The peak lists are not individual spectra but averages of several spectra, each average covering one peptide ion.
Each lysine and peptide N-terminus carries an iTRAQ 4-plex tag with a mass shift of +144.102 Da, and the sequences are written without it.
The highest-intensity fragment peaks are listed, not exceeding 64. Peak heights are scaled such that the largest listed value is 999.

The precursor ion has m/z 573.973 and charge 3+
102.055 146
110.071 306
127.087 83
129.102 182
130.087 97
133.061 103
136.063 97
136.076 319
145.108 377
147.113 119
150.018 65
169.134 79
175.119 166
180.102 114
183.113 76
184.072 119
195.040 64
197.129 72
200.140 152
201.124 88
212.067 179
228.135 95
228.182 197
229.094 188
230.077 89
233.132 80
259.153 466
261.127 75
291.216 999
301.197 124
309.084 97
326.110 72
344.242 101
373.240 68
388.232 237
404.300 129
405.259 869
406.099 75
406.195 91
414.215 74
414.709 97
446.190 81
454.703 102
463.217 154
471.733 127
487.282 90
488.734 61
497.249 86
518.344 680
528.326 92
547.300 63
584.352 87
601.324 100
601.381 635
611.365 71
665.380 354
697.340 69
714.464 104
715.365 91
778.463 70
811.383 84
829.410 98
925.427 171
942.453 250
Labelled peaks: 145.11: cleaved tag | 259.15: b1 | 291.22: y1 | 344.24: a2 | 388.23: y2-NH3 | 405.26: y2 | 518.34: y3 | 601.38: y4-CH4SO | 665.38: y4 | 697.34: b5-NH3 | 714.46: y5-CH4SO | 778.46: y5 | 811.38: b6-NH3 | 925.43: b7-NH3 | 942.45: b7
Assignment: NINNNNNIM(+15.99)LNK
Estimated confidence: confident, 99%
Other candidates: none close
Backbone bonds with an ion: 6 of 11; Residues the ladder does not order: I2-N7

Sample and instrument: The biological source of the sample is Plasmodium falciparum. Fragment ions were generated by HCD.